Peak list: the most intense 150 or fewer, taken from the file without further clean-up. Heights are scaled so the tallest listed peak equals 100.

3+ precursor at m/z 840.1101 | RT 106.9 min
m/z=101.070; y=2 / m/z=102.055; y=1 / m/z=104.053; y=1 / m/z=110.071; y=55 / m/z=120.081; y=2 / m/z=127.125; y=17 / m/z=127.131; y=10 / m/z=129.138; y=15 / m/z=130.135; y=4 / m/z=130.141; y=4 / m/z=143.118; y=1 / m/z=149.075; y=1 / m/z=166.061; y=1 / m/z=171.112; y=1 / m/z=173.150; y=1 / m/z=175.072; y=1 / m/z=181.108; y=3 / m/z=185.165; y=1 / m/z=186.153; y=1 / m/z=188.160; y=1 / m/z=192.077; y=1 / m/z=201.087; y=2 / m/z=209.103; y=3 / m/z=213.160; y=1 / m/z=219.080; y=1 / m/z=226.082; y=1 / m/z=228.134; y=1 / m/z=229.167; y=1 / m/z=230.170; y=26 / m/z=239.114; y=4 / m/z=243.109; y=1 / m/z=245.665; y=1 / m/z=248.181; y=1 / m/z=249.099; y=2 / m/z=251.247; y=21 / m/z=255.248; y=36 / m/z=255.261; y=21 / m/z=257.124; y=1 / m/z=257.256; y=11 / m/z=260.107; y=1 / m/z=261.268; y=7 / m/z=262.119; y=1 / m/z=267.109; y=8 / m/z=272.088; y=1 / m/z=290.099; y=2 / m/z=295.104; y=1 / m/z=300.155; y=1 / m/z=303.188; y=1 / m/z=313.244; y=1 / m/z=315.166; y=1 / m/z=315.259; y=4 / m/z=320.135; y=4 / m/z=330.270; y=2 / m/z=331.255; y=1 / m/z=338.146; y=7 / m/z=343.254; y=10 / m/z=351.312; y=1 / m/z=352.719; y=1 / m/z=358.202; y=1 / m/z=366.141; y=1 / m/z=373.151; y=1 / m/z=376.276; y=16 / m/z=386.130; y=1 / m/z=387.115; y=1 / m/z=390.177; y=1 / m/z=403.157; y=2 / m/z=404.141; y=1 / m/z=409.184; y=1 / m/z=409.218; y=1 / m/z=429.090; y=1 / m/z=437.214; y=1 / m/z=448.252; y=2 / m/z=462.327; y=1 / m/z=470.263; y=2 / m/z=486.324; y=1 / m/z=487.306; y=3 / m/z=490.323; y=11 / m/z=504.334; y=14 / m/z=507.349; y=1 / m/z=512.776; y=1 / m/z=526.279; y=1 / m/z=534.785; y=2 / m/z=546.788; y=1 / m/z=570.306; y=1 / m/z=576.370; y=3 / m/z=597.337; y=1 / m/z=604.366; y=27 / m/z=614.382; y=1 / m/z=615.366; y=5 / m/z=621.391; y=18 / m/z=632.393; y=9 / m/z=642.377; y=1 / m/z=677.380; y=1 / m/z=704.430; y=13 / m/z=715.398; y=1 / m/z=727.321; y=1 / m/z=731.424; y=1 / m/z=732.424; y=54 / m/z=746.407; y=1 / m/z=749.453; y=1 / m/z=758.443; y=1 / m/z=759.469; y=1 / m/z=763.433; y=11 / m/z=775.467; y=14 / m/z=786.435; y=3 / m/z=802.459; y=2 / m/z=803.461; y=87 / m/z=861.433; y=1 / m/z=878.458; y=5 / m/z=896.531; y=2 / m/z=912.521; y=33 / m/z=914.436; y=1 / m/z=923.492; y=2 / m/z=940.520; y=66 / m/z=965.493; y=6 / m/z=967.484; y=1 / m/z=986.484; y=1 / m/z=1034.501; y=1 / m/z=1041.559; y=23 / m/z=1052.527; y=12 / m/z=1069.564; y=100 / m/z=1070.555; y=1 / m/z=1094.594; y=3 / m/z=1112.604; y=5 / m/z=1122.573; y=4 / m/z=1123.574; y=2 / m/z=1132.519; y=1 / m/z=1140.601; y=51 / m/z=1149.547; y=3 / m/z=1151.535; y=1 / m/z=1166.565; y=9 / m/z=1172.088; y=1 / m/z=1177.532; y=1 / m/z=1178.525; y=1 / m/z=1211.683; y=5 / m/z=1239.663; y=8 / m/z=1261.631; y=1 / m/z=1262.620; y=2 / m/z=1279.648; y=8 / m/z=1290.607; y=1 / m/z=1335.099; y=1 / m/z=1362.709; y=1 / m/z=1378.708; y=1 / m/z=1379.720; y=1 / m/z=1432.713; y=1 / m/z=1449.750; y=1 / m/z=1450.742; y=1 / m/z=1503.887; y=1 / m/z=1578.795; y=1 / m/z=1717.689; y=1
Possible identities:
1) [TMT6plex]-LFNQAHEAVLNSSDMQQK[TMT6plex] (confidence 99%)
Formula: C103[13C]8H178N28[15N]2O34S; Monoisotopic mass: 2517.3052 Da; Cleavages seen: 17 of 17; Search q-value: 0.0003; Protein: glutathione transferase (A0A3Q2FE54); Taxon: Cyprinodon variegatus; Precursor neutral mass: 2517.308 Da; Order not fixed by the main ion series: none
Marked peaks: immonium Q 101.070, immonium E 102.055, immonium M 104.053, immonium H 110.071, immonium F 120.081, tag reporter 127.125, tag reporter 127.131, tag reporter 129.138, tag reporter 130.135, tag reporter 130.141, AV-CO internal 143.118, AV internal 171.112, SS internal 175.072, AH-CO internal 181.108, VL-CO internal 185.165, EA internal 201.087, AH internal 209.103, VL internal 213.160, LN internal 228.134, tag ion 230.170, HE-CO internal 239.114, NQ internal 243.109, HE-H2O internal 249.099, QQ internal 257.124, MQ internal 260.107, FN internal 262.119, HE internal 267.109, SSD-H2O internal 272.088, SSD internal 290.099, EAV internal 300.155, LNS internal 315.166, a1 315.259, AHE-H2O internal 320.135, AHE internal 338.146, b1 343.254, y1 376.276, FNQ internal 390.177, NSSD internal 404.141, AHEA internal 409.184, HEAV internal 437.214, a2 462.327, y2-H2O 486.324, y2-NH3 487.306, b2 490.323, y2 504.334, b7-H2O^2+ 526.279, a3 576.370, b3 604.366, y3-H2O 614.382, y3-NH3 615.366, y3 632.393, a4 704.430, b4-NH3 715.398, b4 732.424, y4-NH3 746.407, y4 763.433, a5 775.467, b5-NH3 786.435, b5 803.461, y5-NH3 861.433, y5 878.458, a6 912.521, b6-NH3 923.492, b6 940.520, y6 965.493, y7 1052.527, b7 1069.564, a8 1112.604, b8 1140.601, y8-NH3 1149.547, y8 1166.565, b9 1239.663, y9-H2O 1261.631, y9-NH3 1262.620, y9 1279.648, y10 1378.708, y10 iso1 1379.720, y11 1449.750, y11 iso1 1450.742, y12 1578.795

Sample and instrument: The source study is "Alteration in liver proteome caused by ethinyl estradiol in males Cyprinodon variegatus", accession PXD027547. Species: Cyprinodon variegatus. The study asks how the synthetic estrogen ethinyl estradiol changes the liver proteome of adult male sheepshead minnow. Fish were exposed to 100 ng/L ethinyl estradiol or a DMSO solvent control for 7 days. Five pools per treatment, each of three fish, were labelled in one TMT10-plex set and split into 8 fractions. Experimental condition: run type: fraction series; material: liver; sex: male; TMT mix: 5 ethinyl estradiol 100 ng/L pools and 5 solvent control (DMSO) pools; time: 7 days exposure. Proteins were subjected to digestion with trypsin. Acquisition instrument: LTQ Orbitrap Elite.